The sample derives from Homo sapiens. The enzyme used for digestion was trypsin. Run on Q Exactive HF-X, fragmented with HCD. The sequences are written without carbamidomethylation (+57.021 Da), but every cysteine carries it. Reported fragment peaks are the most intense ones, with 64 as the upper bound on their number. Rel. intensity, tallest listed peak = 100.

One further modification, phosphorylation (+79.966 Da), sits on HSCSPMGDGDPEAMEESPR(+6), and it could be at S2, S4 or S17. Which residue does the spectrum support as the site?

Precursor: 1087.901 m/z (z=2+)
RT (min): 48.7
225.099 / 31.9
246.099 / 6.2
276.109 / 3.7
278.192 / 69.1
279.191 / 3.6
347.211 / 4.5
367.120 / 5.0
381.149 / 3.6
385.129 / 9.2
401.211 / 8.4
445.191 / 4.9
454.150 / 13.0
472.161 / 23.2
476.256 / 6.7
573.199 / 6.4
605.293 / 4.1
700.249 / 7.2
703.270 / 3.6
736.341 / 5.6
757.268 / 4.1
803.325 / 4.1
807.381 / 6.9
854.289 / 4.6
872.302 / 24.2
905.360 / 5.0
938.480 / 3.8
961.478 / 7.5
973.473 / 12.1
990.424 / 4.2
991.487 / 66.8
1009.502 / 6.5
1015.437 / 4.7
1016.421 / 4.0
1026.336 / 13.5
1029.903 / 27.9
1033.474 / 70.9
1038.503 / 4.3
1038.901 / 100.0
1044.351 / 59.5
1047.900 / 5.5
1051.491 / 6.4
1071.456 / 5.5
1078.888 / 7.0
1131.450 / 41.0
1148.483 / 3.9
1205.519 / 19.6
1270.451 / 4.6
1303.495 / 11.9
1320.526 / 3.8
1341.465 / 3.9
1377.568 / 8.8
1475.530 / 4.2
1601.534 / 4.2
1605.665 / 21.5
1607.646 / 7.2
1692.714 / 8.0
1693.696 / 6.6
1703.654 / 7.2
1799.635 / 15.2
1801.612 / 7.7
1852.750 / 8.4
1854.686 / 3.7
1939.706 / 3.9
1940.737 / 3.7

The ion evidence from b8 at 872.302, b10 at 1044.351 and y9 at 1131.450 matches a modified S17 and not a modification on S4. b2 at 225.099, b10 at 1044.351 and y9 at 1131.450 can be matched with the modification on S17, but not with it on S2. The site is S17, and the peptide is written HSCSPMGDGDPEAMEES(ph)PR(+6).

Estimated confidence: near certain
Marked peaks: 225.099 b2, 278.192 y2, 347.211 y3-H3PO4, 367.120 b3-H2O, 385.129 b3, 445.191 y3, 454.150 b4-H2O, 472.161 b4, 476.256 y4-H3PO4, 573.199 int. PMGDGD, 605.293 y5-H3PO4, 700.249 b6, 703.270 y5, 736.341 y6-H3PO4, 757.268 b7, 803.325 y15-H3PO4 2+, 807.381 y7-H3PO4, 854.289 b8-H2O, 872.302 b8, 905.360 y7, 1026.336 b10-H2O, 1033.474 y9-H3PO4, 1038.901 parent-H3PO4 2+, 1044.351 b10, 1078.888 parent-H2O 2+, 1131.450 y9, 1205.519 y11-H3PO4, 1270.451 b12, 1303.495 y11, 1377.568 y13-H3PO4, 1475.530 y13, 1605.665 y15-H3PO4, 1692.714 y16-H3PO4, 1703.654 y15, 1799.635 b17-H3PO4